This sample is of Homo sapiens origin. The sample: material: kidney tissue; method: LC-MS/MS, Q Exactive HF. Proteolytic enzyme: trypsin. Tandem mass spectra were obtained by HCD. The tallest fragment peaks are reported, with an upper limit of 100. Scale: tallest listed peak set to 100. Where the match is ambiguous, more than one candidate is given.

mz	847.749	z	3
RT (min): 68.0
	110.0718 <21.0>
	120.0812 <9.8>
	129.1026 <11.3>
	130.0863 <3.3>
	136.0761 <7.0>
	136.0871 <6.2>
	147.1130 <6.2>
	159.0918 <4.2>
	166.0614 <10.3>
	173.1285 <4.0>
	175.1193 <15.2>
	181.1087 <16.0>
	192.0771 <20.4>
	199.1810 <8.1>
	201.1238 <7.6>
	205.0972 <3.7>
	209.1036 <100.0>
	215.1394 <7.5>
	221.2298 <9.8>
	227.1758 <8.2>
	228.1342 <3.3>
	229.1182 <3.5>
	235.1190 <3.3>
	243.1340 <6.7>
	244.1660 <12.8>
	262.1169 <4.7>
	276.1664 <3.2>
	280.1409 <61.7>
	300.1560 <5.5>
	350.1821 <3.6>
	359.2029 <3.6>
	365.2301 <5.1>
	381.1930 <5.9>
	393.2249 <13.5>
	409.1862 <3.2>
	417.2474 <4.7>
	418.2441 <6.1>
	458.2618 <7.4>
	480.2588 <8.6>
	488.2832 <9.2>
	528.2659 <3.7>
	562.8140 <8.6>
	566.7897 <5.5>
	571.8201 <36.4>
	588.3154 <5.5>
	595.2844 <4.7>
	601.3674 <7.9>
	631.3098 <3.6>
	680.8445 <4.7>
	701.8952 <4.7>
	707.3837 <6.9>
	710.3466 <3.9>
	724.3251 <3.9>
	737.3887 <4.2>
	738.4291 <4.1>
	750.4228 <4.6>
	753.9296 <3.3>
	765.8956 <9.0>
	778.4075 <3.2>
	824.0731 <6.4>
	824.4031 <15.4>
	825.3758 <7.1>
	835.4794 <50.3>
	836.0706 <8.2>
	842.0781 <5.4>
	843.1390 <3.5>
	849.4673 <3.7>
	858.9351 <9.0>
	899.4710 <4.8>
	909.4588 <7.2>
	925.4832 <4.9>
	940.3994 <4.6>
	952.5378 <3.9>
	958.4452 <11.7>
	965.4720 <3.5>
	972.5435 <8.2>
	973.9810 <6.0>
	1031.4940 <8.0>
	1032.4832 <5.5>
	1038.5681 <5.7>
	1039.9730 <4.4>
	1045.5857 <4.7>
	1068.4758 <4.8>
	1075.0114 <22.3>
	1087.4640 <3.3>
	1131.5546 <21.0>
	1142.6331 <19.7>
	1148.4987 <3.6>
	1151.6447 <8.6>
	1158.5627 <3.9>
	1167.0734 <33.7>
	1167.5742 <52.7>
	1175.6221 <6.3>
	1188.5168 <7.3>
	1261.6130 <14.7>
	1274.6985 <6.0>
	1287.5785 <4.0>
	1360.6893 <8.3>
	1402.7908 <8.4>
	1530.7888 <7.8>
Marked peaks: y1 175.1193, y3 417.2474, y4 488.2832, y5 601.3674, y6 738.4291, y7 835.4794, y7^2+ 418.2441, y8 972.5435, y9^2+ 566.7897, y10 1261.6130, y10^2+ 631.3098, y11 1360.6893, y11^2+ 680.8445, y12^2+ 737.3887, y13 1530.7888, y13^2+ 765.8956, y14^2+ 858.9351, y15^2+ 909.4588, y16^2+ 973.9810, y17^2+ 1031.4940, y18^2+ 1075.0114, y19^2+ 1131.5546, y20^2+ 1167.0734, y21^3+ 824.0731, b2 209.1036, b3 280.1409, b4 393.2249, b5 480.2588, b6 595.2844, b7 724.3251, b8 825.3758, b10 1068.4758, y16-17^2+ 965.4720, y20-17^2+ 1158.5627, a2 181.1087, a4 365.2301, p-17^3+ 842.0781, int(LS-28) 173.1285, int(LS) 201.1238, int(LE-28) 215.1394, int(VE) 229.1182, int(HP) 235.1190, int(LE) 243.1340, imm. H 110.0718, imm. W 159.0918, y21^3+ 13C 824.4031, y20^2+ 13C 1167.5742
Best match: AHALSDETWGLVEC[+57.0215]HPHLALER (prob. 99%)
Calculated mass: 2540.2230 Da; Backbone bonds with an ion: 20 of 21; Neutral mass: 2540.225 Da; Stretches of unproven order: L20-E21